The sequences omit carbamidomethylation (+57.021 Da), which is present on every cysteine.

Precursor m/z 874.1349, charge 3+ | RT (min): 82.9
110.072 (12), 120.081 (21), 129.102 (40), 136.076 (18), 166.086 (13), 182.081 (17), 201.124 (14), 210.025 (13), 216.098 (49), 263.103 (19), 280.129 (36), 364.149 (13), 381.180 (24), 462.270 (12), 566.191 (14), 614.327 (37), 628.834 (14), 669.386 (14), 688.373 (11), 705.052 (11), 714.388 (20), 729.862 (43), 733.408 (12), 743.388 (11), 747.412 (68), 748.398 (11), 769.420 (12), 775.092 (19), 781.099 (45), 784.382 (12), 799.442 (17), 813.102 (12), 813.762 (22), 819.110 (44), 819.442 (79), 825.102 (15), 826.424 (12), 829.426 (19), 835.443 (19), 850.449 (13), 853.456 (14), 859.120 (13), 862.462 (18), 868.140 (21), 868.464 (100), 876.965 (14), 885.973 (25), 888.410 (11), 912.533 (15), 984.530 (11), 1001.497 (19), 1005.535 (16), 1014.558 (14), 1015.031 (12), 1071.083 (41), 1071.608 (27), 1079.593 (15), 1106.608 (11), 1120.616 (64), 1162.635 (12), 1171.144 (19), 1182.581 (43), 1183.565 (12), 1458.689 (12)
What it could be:
- GTIRADGKISEQSDAKLKEIVTNF	almost certain, 99%
Molecular formula: C113H190N32O39; Mass error: -1.5 ppm; Explained intensity: 44%; Bond coverage: 11 of 23; Protein's organism: Homo sapiens; Residues whose order the peaks leave open: G1-D6, G7-K8, S10-Q12, S13-D14, A15-K16, K18-I20
Peak labels:
166.086 → y1
280.129 → y2
381.180 → y3
614.327 → b6
799.442 → b8
912.533 → b9
628.834 → b12^2
729.862 → b14^2
829.426 → b16^2
885.973 → b17^2
1071.083 → b20^2
1120.616 → b21^2
1171.144 → b22^2
263.103 → y2-NH3
364.149 → y3-NH3
876.965 → b17-H2O^2
1005.535 → b19-H2O^2
1162.635 → b22-NH3^2
868.140 → parent-H2O^3
868.464 → parent-NH3^3
201.124 → int(IS)
216.098 → int(QS)
120.081 → Imm-F

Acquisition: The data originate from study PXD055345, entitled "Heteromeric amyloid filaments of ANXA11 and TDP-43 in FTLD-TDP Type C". Sample origin: Homo sapiens. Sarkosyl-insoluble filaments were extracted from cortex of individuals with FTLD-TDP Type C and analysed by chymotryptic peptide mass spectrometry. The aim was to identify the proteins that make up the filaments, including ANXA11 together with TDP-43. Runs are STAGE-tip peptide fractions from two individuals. Sample details: material: prefrontal cortex, sarkosyl-insoluble filament extract; clinical group: FTLD-TDP type C; extract: sarkosyl-insoluble, chymotrypsin digest; fraction: 3. The digesting enzyme was chymotrypsin. For these measurements the instrument was Q Exactive Plus and fragmentation was done by HCD.